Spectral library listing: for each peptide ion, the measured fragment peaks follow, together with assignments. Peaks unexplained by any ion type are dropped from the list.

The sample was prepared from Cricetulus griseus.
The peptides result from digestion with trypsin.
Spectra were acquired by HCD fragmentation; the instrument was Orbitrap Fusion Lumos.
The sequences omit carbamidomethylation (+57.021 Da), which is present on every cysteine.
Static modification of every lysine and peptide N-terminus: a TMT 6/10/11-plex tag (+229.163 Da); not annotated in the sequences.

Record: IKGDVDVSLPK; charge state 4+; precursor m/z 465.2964
187.108	1	internal VS
230.171	14	tag ion
237.168	17	y2++
315.260	1	a1
343.255	2	b1
350.761	2	b2++
376.277	25	y1
379.272	1	b3++
436.784	40	b4++
473.329	57	y2
486.319	6	b5++
543.832	100	b6++
586.414	1	y3
593.367	9	b7++
627.877	23	b8-H2O++
636.883	7	b8++
872.561	1	b4
1086.655	3	b6
Match confidence: 99%

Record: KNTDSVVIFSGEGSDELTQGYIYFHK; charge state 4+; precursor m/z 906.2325
120.081	11	imm F
136.076	12	imm Y
186.087	3	internal QG
187.071	5	internal GE
197.128	3	internal LT-H2O
215.139	3	internal LT
230.114	5	internal TQ
230.170	39	tag ion
235.108	3	internal FS
242.077	3	internal GSD-H2O
244.093	3	internal GEG
245.077	7	internal DE
257.171	12	y2++
260.088	2	internal GSD
274.103	3	internal SGE
285.135	2	internal FH
287.135	6	internal TQG
330.706	4	y3++
331.125	3	internal NTD
332.109	2	internal SDE
334.176	2	internal GYI
349.151	4	internal QGY
376.276	48	y1
389.131	3	internal EGSD
412.236	3	y4++
421.172	3	internal FSGE
459.276	40	b4++
468.779	2	y5++
493.788	3	b5-H2O++
502.793	38	b5++
513.335	53	y2
543.322	6	b6-H2O++
552.327	61	b6++
587.428	5	b1
592.857	3	b7-H2O++
601.861	100	b7++
658.403	56	b8++
660.404	34	y3
731.938	16	b9++
732.439	16	b9++ isotope
766.449	4	b10-H2O++
775.454	8	b10++
775.955	9	b10++ isotope
794.959	5	b11-H2O++
795.461	6	b11-H2O++ isotope
803.964	4	b11++
804.467	5	b11++ isotope
823.467	39	y4
868.485	6	b12++
868.987	9	b12++ isotope
896.997	4	b13++
897.497	5	b13++ isotope
917.546	13	b4
936.551	18	y5
998.026	6	b15++
998.527	13	b15++ isotope
1004.578	9	b5
1062.548	6	b16++
1075.652	8	a6
1099.615	7	y6
1103.646	16	b6
1156.636	18	y7
1174.719	4	a7
1202.715	24	b7
1267.671	6	y8-NH3
1284.695	6	y8
1315.799	11	b8
1385.743	8	y9
1386.744	8	y9 isotope
1462.868	4	b9
Match confidence: 99%

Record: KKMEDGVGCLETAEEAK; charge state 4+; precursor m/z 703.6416
133.043	7	imm C(cam)
145.097	8	internal TA-CO
155.082	5	internal TA-H2O
173.092	10	internal TA
201.087	6	internal AE
230.170	100	tag ion
376.277	79	y1
440.604	33	b5+++
447.313	79	y2
492.634	9	b7+++
511.642	15	b8+++
558.345	12	y3-H2O
564.985	59	b9+++
576.356	52	y3
602.680	17	b10+++
602.889	7	b4++
645.693	24	b11+++
660.402	60	b5++
687.387	15	y4-H2O
688.913	21	b6++
705.398	56	y4
738.447	27	b7++
766.958	40	b8++
776.435	29	y5
838.462	6	b9-NH3++
846.973	69	b9++
877.483	26	y6
903.515	26	b10++
968.036	33	b11++
988.517	6	y7-H2O
1006.526	8	y7
1009.555	15	b12-H2O++
1018.566	6	b12++
Match confidence: 99%

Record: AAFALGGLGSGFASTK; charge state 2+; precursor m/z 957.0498
120.081	7	imm F
219.113	4	internal AF
230.170	100	tag ion
273.212	26	a1
301.207	53	b1
344.250	19	a2
372.245	69	b2
376.277	26	y1
477.324	25	y2
491.319	24	a3
519.313	93	b3
562.355	18	a4
564.356	39	y3
590.350	97	b4
635.393	28	y4
675.439	13	a5
703.434	40	b5
760.455	20	b6
782.462	10	y5
789.484	5	a7
817.477	42	b7
821.469	4	y6-H2O
839.483	24	y6
902.569	9	a8
926.516	13	y7
930.560	20	b8
983.537	38	y8
987.582	12	b9
1046.620	5	a10
1074.613	16	b10
1096.617	12	y9
1113.625	5	b11-H2O
1131.633	6	b11
1153.641	15	y10
1192.651	5	y11-H2O
1210.664	37	y11
1250.707	7	a12
1278.704	10	b12
1323.748	24	y12
1349.739	7	b13
1376.777	4	y13-H2O
1394.783	14	y13
1436.769	5	b14
1541.857	10	y14
1612.887	8	y15
Match confidence: 99%

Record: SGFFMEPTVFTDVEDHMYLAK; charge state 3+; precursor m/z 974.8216
120.081	19	imm F
136.076	5	imm Y
171.113	6	internal PT-CO
181.097	12	internal PT-H2O
199.108	8	internal PT
217.082	3	internal TD
225.098	6	internal DH-CO
230.170	49	tag ion
253.093	11	internal DH
261.090	3	internal ME
269.107	5	internal HM
280.166	8	internal PTV-H2O
289.207	4	a1
298.176	4	internal PTV
317.202	5	b1
364.126	4	internal EDH-H2O
364.151	4	internal FTD
374.224	8	b2
376.276	36	y1
382.136	5	internal EDH
384.134	7	internal DHM
432.171	3	internal HMY
447.313	41	y2
493.298	13	a3
513.177	3	internal EDHM
521.293	26	b3
547.198	3	internal DHMY
560.397	33	y3
640.366	14	a4
661.320	5	internal PTVFTD
668.361	49	b4
723.460	56	y4
771.406	9	a5
799.401	44	b5
854.501	30	y5
900.449	21	a6
928.444	100	b6
991.559	15	y6
1025.496	4	b7
1034.980	4	b16++
1098.547	5	a8
1106.587	5	y7
1108.532	20	b8-H2O
1126.544	25	b8
1197.618	5	a9
1207.599	5	b9-H2O
1217.620	3	y8-H2O
1225.612	15	b9
1235.630	7	y8
1334.695	3	y9
1372.678	6	b10
1449.718	3	y10
1588.753	9	b12
1931.889	6	b15
Match confidence: 99%